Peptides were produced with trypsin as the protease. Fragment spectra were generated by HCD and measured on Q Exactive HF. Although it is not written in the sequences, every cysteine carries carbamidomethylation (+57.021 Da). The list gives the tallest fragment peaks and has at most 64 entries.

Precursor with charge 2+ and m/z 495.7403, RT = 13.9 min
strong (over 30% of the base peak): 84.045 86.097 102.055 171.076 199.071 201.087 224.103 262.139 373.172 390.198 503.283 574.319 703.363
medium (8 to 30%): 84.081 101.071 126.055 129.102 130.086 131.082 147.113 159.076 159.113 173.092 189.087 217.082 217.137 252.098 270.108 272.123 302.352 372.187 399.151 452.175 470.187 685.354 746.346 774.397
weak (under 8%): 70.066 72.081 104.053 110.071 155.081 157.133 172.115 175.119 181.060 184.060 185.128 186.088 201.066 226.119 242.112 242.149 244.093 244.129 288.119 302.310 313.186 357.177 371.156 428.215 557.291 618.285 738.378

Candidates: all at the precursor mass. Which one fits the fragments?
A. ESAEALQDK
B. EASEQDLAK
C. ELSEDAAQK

A, namely ESAEALQDK. Totals of matched b and y ions: 9 for A, 5 for B and 1 for C.

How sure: firm
Interpreted peaks: [(147.113, "y1"), (262.139, "y2"), (390.198, "y3"), (503.283, "y4"), (574.319, "y5"), (703.363, "y6"), (774.397, "y7"), (217.082, "b2"), (288.119, "b3"), (129.102, "y1-H2O"), (130.086, "y1-NH3"), (244.129, "y2-H2O"), (372.187, "y3-H2O"), (373.172, "y3-NH3"), (557.291, "y5-NH3"), (685.354, "y6-H2O"), (199.071, "b2-H2O"), (270.108, "b3-H2O"), (399.151, "b4-H2O"), (470.187, "b5-H2O"), (102.055, "a1"), (189.087, "a2"), (131.082, "int(SA-CO)"), (157.133, "int(AL-CO)"), (159.076, "int(SA)"), (173.092, "int(AE-CO)"), (185.128, "int(AL)"), (201.087, "int(AE)"), (242.149, "int(LQ)"), (244.093, "int(QD)"), (272.123, "int(AEA)"), (313.186, "int(ALQ)"), (357.177, "int(LQD)"), (428.215, "int(ALQD)"), (84.045, "E-H2O immonium"), (84.081, "K-NH3 immonium"), (86.097, "L/I immonium"), (101.071, "Q immonium")]